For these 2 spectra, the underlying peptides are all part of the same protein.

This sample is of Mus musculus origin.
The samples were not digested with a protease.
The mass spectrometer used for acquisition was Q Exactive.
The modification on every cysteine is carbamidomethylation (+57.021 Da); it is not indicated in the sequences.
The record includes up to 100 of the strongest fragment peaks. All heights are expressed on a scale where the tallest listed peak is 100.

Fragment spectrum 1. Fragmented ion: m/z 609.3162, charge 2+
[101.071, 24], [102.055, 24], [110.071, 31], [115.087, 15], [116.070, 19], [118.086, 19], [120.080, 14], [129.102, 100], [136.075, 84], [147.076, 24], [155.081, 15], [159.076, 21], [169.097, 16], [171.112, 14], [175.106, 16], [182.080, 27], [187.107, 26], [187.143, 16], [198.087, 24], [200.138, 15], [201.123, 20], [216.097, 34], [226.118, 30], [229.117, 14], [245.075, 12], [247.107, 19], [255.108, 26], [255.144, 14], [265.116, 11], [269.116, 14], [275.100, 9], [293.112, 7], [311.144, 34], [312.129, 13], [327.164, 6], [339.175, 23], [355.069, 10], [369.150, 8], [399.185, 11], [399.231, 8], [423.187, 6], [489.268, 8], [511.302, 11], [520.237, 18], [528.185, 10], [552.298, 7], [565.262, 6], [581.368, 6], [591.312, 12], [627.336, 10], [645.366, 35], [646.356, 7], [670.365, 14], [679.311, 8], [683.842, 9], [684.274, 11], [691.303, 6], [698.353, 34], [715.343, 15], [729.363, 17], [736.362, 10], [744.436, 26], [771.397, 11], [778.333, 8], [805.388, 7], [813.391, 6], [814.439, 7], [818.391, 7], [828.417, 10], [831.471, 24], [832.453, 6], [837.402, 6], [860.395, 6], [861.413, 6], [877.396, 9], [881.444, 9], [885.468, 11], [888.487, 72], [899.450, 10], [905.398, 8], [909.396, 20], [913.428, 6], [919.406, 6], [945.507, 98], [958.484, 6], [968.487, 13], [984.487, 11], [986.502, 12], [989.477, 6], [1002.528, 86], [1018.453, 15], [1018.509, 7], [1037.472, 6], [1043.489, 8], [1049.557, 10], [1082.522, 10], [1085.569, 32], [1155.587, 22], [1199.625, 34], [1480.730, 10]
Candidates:
1) GGTGGGSVRIGSGGV (high, 99%)
Identified fragments: y11 at 945.51, y12 at 1002.53, y10 at 888.49, y7 at 645.37, b3 at 216.10, y13-18 at 1085.57, y8 at 744.44, b4-18 at 255.11, b3-18 at 198.09, y9 at 831.47, y1 at 118.09, b9 at 729.36, y2 at 175.11, b12-18 at 968.49, b5-18 at 312.13, b12 at 986.50, b14-18 at 1082.52, b11-18 at 881.44, y6 at 489.27, b6-18 at 369.15, y9-17 at 814.44, y13^2+ at 552.30

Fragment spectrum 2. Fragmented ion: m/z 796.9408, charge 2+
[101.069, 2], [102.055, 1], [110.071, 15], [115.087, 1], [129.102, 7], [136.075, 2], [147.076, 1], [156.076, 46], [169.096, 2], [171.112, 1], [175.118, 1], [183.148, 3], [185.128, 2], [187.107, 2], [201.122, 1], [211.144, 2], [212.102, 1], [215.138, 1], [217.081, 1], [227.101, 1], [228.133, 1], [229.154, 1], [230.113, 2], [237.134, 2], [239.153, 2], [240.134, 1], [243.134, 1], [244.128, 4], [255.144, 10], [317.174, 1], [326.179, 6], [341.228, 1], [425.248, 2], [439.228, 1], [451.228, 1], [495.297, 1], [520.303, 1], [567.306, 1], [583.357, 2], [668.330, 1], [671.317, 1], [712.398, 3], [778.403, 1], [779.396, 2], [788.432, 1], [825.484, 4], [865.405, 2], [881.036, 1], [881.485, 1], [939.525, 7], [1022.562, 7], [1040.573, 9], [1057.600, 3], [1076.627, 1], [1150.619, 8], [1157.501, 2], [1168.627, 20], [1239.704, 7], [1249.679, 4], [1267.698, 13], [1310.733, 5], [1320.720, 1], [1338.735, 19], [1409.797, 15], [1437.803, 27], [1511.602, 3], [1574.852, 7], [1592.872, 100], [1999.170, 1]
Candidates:
1) LARIEELNTQVAVH (high, 99%)
Identified fragments: precursor at 1592.87, y1 at 156.08, b13 at 1437.80, b10 at 1168.63, b12 at 1338.74, immonium H at 110.07, b11 at 1267.70, y2 at 255.14, b9 at 1040.57, b10-18 at 1150.62, b9-18 at 1022.56, b8 at 939.53, a11 at 1239.70, y3 at 326.18, a12 at 1310.73, b11-18 at 1249.68, b7 at 825.48, b6 at 712.40, y2-18 at 237.13, b5 at 583.36, internal TQ at 230.11, b2 at 185.13, y4 at 425.25, b12-18 at 1320.72, internal LN at 228.13, internal TQ-18 at 212.10, b3 at 341.23, immonium E at 102.06, internal IE-28 at 215.14, internal IE at 243.13, y8 at 881.49, precursor-17^2+ at 788.43, internal VA at 171.11

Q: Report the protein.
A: Keratin, type I cytoskeletal 19 (Krt19, P19001).

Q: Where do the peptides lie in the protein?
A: GGTGGGSVRIGSGGV (16-30), LARIEELNTQVAVH (275-288).

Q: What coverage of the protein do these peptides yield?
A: Coverage by residue: 29 of 403 (7%).